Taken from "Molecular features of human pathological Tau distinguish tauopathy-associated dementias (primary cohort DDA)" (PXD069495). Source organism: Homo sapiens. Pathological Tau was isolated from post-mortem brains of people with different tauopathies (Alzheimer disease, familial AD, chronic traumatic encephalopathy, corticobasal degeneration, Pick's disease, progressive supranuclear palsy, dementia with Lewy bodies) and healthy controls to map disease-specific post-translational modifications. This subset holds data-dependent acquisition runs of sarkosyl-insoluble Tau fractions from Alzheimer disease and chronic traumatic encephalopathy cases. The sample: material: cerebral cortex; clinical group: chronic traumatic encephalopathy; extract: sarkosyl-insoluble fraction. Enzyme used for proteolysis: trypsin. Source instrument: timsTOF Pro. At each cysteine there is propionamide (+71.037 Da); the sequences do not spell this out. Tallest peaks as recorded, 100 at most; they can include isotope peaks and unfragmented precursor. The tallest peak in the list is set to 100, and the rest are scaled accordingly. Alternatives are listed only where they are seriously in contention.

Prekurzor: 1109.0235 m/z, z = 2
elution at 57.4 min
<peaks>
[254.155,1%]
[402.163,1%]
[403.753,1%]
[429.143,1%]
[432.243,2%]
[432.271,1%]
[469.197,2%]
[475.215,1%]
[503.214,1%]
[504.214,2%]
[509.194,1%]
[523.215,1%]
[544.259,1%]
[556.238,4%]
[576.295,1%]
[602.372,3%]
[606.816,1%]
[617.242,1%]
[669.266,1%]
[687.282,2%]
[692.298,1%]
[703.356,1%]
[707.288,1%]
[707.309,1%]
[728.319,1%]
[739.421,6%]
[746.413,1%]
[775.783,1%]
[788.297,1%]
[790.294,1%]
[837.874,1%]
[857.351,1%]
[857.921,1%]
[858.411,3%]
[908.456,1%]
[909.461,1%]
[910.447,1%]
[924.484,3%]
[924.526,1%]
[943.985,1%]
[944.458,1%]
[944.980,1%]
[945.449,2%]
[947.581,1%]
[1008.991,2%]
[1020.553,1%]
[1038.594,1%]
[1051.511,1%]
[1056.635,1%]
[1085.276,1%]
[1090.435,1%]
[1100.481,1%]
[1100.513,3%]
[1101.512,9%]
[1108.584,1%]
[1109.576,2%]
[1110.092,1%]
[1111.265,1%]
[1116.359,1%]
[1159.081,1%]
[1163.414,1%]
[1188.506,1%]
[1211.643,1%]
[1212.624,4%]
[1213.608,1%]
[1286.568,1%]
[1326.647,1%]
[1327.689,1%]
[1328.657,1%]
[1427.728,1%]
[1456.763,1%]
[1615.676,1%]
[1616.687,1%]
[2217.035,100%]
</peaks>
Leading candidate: DSQATAMSVDCLGQHAVLSGR, 0.90
PTMs: only the fixed ones
Elemental formula: C89H149N29O33S2
Monoisotopic mass: 2216.0314 Da
Intensity explained: 67%
Protein's organism: Homo sapiens
Stretches of unproven order: S2-A4, A6-V9, C11-L12, G13-Q14, A16-R21
Fragment annotation: 402.163 [b4], 475.215 [a5], 503.214 [b5], 556.238 [b6-H2O], 602.372 [y6], 687.282 [b7-H2O], 739.421 [y7], 857.921 [y16²⁺], 908.456 [y17²⁺], 924.484 [y9], 1020.553 [y10-NH3], 1051.511 [y20²⁺], 1100.513 [p-NH3²⁺], 1163.414 [b11-NH3], 1211.643 [y11], 1326.647 [y12], 1615.676 [b15], 1616.687 [b15 13C], 2217.035 [p]